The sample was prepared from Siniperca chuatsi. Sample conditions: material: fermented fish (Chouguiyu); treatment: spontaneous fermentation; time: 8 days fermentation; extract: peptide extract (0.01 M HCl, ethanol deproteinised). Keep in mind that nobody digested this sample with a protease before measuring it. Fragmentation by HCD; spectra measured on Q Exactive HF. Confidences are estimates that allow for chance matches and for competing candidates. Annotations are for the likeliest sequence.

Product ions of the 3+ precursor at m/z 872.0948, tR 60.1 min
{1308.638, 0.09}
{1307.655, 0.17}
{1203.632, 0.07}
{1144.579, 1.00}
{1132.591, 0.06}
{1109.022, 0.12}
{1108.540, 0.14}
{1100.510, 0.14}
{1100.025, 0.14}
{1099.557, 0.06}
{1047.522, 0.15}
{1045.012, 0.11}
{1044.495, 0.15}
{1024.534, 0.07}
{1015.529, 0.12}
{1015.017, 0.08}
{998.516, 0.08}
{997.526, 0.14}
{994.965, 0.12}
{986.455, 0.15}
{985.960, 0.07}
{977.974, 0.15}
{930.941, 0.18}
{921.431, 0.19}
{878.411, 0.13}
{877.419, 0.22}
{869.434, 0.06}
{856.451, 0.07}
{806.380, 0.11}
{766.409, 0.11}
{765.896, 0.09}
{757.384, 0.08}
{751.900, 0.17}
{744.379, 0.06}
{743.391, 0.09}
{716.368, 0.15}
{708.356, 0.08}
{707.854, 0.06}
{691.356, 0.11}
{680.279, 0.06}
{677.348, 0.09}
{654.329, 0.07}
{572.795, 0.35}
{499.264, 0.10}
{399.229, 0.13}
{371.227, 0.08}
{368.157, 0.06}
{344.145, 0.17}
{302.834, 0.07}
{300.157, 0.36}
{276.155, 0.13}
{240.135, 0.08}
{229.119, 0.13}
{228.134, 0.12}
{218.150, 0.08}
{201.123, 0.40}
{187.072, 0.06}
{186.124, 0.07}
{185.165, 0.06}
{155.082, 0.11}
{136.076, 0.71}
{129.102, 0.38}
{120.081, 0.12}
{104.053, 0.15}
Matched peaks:
y2 +KA 218.150
y17 2+ 930.941
y18 2+ +Q 994.965
y19 2+ +V 1044.495
y20 2+ +Q 1108.540
b2 +AD 187.072
b3 +L 300.157
b4 +V 399.229
y2-NH3 201.123
y18-H2O 2+ 985.960
y18-NH3 2+ 986.455
y20-NH3 2+ 1100.025
a4 371.227
internal VED 344.145
Peptide candidates:
* ADLVQVQGEVEDSVQEARNAEEKA (confidence 0.90)
Calculated mass: 2613.2518 Da; Precursor error: +4.1 ppm; Share of listed intensity explained: 24%; Bonds covered: 7 of 23; Observed mass: 2613.263 Da; Residues whose order the peaks leave open: A1-D2, G8-E22, K23-A24